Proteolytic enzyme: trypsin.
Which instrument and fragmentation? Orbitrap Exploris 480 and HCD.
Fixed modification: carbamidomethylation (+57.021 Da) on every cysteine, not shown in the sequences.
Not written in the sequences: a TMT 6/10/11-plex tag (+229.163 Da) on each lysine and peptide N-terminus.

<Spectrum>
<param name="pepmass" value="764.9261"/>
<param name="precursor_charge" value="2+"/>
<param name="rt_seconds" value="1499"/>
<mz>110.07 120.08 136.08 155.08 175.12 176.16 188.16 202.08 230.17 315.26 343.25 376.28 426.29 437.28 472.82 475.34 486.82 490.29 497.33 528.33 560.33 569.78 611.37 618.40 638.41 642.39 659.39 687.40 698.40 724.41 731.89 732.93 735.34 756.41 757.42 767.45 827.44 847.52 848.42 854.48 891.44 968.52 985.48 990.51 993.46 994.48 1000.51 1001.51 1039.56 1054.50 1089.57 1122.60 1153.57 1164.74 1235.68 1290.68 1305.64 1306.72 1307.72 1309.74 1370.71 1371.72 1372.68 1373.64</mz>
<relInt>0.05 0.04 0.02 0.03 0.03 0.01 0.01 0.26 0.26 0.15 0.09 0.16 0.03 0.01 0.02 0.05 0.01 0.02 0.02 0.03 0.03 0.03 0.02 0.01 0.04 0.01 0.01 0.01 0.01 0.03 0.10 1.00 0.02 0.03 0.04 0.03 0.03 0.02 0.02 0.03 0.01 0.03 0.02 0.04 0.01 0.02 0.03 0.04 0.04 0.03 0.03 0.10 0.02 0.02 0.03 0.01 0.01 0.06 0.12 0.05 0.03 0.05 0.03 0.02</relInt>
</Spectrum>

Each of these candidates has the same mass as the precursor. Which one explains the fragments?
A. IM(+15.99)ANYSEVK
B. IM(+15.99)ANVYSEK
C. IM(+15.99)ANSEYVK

Candidate C. b and y ions with a match: 9 for A, 7 for B and 12 for C.

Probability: 99%
Peaks accounted for:
230.17,cleaved tag
376.28,y1+
315.26,a1+
1122.60,y8-CH4SO+
343.25,b1+
475.34,y2+
638.41,y3+
990.51,b7-CH4SO+
1039.56,y7+
854.48,y5+
1054.50,b7+
756.41,p-NH3++
767.45,y4+
827.44,b6-CH4SO+
968.52,y6+
426.29,b2-CH4SO+
1089.57,b8-CH4SO+
611.37,b4-CH4SO+
136.08,imm. Y
1153.57,b8+
490.29,b2+
497.33,b3-CH4SO+
698.40,b5-CH4SO+
891.44,b6+